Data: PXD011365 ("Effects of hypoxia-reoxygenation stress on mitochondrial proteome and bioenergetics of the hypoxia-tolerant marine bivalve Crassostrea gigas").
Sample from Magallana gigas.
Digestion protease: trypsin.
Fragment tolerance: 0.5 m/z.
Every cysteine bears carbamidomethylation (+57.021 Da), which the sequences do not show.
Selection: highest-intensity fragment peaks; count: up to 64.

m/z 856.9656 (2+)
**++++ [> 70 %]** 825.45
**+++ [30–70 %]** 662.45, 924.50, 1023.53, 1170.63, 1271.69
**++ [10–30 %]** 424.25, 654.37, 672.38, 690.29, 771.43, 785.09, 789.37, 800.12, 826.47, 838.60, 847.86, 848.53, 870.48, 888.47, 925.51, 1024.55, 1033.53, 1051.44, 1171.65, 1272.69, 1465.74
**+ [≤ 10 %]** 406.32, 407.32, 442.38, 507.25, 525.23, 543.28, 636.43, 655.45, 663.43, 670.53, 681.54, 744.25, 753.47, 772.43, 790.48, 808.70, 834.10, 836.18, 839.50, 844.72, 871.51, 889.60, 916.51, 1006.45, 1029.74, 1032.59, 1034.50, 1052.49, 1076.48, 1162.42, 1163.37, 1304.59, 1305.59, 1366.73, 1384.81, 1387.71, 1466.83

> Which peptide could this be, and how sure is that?
SGPSLTFVVYPFAVTK
Estimated probability: 0.99

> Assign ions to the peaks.
662.45: y6
825.45: y7
924.50: y8
1023.53: y9
1170.63: y10
1271.69: y11
636.43: y11++
1384.81: y12
785.09: y14++
543.28: b6
690.29: b7
789.37: b8
888.47: b9
1051.44: b10
1465.74: b14
1006.45: y9-NH3
424.25: b5-H2O
525.23: b6-H2O
672.38: b7-H2O
771.43: b8-H2O
870.48: b9-H2O
1033.53: b10-H2O
847.86: precursor-H2O++
663.43: y6 M+1
772.43: b8-H2O M+1
790.48: b8 M+1
826.47: y7 M+1
871.51: b9-H2O M+1
889.60: b9 M+1
925.51: y8 M+1
1024.55: y9 M+1
1052.49: b10 M+1
1171.65: y10 M+1
1272.69: y11 M+1
1466.83: b14 M+1

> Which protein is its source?
Transporter (A0A8W8I280), residues 393 to 408 (not unique: other genes encoding it, 7).

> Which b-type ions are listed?
b6, b7, b8, b9, b10 and b14.

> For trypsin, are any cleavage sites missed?
It has none.